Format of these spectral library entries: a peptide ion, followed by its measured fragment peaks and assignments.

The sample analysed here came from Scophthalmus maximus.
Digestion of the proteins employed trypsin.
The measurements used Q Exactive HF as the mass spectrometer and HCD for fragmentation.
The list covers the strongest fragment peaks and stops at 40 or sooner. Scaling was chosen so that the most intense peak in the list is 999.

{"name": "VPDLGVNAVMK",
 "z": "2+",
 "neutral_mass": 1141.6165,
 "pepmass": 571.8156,
 "ms2": [[110.072, 44], [120.081, 255], [129.102, 117, "y1-H2O"], [130.086, 71, "y1-NH3"], [133.043, 52], [136.076, 42], [147.113, 152, "y1"], [169.133, 125, "a2"], [175.120, 48], [185.092, 89, "internal-PD-CO"], [197.129, 83, "b2"], [201.125, 44], [204.134, 59], [213.087, 359, "internal-PD"], [233.165, 143], [278.153, 122, "y2"], [312.156, 106, "b3"], [326.171, 132, "internal-PDL"], [342.179, 41, "internal-GVNA"], [383.193, 35, "internal-PDLG"], [390.234, 37], [397.244, 43], [425.247, 33], [482.262, 36, "b5"], [513.274, 48, "y10-H2O++"], [522.281, 999, "y10++"], [537.306, 35], [562.297, 122, "y5"], [661.370, 70, "y6"], [667.342, 54], [684.380, 46], [685.380, 176], [718.391, 452, "y7"], [726.815, 31], [766.407, 90, "b8"], [814.419, 50], [831.476, 344, "y8"], [946.503, 484, "y9"], [1018.516, 57], [1043.556, 159, "y10"]]}
Reliability: 0.99